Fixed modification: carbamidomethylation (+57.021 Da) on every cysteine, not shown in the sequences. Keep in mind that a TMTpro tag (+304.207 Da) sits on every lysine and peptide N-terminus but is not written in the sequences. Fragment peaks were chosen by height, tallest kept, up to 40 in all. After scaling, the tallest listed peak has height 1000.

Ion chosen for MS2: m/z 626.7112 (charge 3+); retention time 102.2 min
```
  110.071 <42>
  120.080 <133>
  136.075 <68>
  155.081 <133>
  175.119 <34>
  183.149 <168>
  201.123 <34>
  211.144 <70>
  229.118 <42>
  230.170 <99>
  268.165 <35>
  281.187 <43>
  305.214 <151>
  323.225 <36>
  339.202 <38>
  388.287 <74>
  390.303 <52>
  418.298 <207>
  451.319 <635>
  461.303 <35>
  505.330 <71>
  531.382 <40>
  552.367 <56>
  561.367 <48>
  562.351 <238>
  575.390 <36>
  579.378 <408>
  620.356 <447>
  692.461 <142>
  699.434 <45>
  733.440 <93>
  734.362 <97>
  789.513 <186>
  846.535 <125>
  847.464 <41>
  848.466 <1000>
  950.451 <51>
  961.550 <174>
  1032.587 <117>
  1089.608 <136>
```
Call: LSDIDLAGPLQK [99%]
PTMs: only the fixed ones; Molecular formula: C72[13C]14H146N16[15N]4O25; Monoisotopic mass: 1877.1119 Da; Explained intensity: 84%; Bond coverage: 11 of 11; Observed mass: 1877.112 Da
Fragment ions:
```
  110.071 <42> ?
  120.080 <133> ?
  136.075 <68> ?
  155.081 <133> internal GP
  175.119 <34> ?
  183.149 <168> internal PL-CO
  201.123 <34> internal DI-CO
  211.144 <70> internal PL
  229.118 <42> internal DI
  230.170 <99> ?
  268.165 <35> internal GPL
  281.187 <43> ?
  305.214 <151> tag ion
  323.225 <36> ?
  339.202 <38> internal PLQ
  388.287 <74> ?
  390.303 <52> a1
  418.298 <207> b1
  451.319 <635> y1
  461.303 <35> ?
  505.330 <71> b2
  531.382 <40> ?
  552.367 <56> ?
  561.367 <48> y2-H2O
  562.351 <238> y2-NH3
  575.390 <36> ?
  579.378 <408> y2
  620.356 <447> b3
  692.461 <142> y3
  699.434 <45> ?
  733.440 <93> b4
  734.362 <97> ?
  789.513 <186> y4
  846.535 <125> y5
  847.464 <41> ?
  848.466 <1000> b5
  950.451 <51> ?
  961.550 <174> b6
  1032.587 <117> b7
  1089.608 <136> b8
```

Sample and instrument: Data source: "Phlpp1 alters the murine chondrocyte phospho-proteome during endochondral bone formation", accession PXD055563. Species sampled: Mus musculus. Conditions of this sample: material: chondrocytes; extract: total protein (unenriched); fraction: 09. Proteolysis was carried out with trypsin. Instrument of acquisition: Orbitrap Fusion Lumos.